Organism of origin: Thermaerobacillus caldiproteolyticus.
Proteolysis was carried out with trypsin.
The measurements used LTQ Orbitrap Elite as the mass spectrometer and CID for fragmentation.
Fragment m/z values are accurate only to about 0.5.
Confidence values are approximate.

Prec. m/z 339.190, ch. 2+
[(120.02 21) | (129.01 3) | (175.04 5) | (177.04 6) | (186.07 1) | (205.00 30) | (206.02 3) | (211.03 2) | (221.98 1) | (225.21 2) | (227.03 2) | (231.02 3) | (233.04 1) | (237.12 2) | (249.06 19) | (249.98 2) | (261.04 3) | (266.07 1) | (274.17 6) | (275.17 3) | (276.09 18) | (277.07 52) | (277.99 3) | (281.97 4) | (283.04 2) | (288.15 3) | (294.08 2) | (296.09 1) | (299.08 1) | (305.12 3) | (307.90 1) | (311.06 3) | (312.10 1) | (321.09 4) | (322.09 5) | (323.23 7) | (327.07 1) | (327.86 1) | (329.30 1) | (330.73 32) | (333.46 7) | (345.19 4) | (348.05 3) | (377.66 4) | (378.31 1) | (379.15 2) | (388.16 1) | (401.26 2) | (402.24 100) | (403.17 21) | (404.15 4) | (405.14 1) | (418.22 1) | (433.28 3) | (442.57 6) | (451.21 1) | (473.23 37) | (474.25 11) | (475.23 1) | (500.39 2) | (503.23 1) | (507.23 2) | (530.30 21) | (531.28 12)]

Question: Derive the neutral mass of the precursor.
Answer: With 1.00728 as the proton mass, (m/z − 1.00728) × 2 = 676.365 Da.

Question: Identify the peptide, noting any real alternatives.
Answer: FGAGAVR, very strong

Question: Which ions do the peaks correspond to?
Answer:
402.24 y4
473.23 y5
205.00 b2
403.17 y4 iso1
530.30 y6
276.09 b3
474.25 y5 iso1
177.04 a2
274.17 y2
175.04 y1
345.19 y3
305.12 a4

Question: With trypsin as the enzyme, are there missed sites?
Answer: It has none.

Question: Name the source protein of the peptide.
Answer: HPr kinase/phosphorylase (hprK, A0A7W0C0S0), residues 215 to 221.

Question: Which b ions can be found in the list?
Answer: b2 and b3.